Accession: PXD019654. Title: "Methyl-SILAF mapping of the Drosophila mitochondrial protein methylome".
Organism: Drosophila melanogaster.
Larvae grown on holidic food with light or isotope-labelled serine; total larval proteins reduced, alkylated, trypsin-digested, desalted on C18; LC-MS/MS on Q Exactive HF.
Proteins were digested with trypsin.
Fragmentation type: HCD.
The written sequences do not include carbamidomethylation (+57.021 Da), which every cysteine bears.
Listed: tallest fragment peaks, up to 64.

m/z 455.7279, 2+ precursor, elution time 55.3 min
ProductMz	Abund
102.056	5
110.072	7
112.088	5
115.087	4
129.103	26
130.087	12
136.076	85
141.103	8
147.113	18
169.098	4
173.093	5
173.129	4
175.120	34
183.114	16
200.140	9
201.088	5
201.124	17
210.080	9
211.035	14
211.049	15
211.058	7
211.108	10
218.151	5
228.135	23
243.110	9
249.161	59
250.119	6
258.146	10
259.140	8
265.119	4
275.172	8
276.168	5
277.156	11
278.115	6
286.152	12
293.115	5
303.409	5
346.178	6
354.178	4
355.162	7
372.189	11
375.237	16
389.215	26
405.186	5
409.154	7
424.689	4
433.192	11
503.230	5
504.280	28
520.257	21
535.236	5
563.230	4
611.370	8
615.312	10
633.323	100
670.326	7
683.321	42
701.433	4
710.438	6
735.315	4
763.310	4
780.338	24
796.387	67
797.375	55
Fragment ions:
ion	m/z
y1 +K	147.11
y2 +Q	275.17
y3 +N	389.22
y4 +M	520.26
y5 +Y	683.32
b2 +IN	228.14
y1-H2O	129.10
y1-NH3	130.09
y2-NH3	258.15
y3-NH3	372.19
y4-NH3	503.23
y6-NH3	780.34
b2-NH3	211.11
a2	200.14
int(NYM)	409.15
imm. Y	136.08
Proposed peptide: INYMNQK, 99%
Mods: none; Molecular formula: C39H63N11O12S; Calculated mass: 909.4378 Da; Mass error: +3.7 ppm; Bonds covered: 5 of 6; Source protein: SD11922p (Spn55B, Q7JV69); Location: 197-203; Taxon: Drosophila melanogaster; Measured neutral mass: 909.441 Da
Further peaks fit a co-eluting peptide: IYEEVTR/2 at m/z 455.24, with y1 175.12, y2 276.17, b2 277.16, y3 375.24, y4 504.28, y5 633.32, y6 796.39